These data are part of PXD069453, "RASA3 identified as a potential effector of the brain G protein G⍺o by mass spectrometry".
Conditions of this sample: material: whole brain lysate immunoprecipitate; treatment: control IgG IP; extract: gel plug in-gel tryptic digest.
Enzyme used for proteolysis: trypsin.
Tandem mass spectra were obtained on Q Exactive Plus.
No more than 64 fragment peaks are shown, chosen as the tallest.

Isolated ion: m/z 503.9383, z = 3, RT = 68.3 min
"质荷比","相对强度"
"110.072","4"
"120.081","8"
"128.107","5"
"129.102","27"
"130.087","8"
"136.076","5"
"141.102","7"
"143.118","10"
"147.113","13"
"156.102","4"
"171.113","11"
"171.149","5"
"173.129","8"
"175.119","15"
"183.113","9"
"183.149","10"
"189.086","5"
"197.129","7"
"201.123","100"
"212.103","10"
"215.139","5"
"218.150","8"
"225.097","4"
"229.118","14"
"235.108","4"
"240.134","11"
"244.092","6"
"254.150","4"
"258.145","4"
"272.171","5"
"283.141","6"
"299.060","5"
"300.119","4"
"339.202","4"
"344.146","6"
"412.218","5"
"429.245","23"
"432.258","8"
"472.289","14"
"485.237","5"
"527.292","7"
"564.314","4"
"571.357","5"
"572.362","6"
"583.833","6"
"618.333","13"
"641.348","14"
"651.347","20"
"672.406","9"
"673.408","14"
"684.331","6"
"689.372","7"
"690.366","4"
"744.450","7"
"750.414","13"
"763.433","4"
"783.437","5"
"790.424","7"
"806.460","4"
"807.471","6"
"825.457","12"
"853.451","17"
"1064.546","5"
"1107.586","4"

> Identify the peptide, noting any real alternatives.
1) DLDINRPGTVPNAK [very strong]

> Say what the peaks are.
* 147.113 = y1
* 218.150 = y2
* 429.245 = y4
* 783.437 = y8
* 527.292 = y10++
* 583.833 = y11++
* 641.348 = y12++
* 229.118 = b2
* 344.146 = b3
* 129.102 = y1-H2O
* 130.087 = y1-NH3
* 412.218 = y4-NH3
* 689.372 = y13-NH3++
* 201.123 = a2
* 240.134 = internal GTV-H2O
* 258.145 = internal GTV
* 283.141 = internal PNA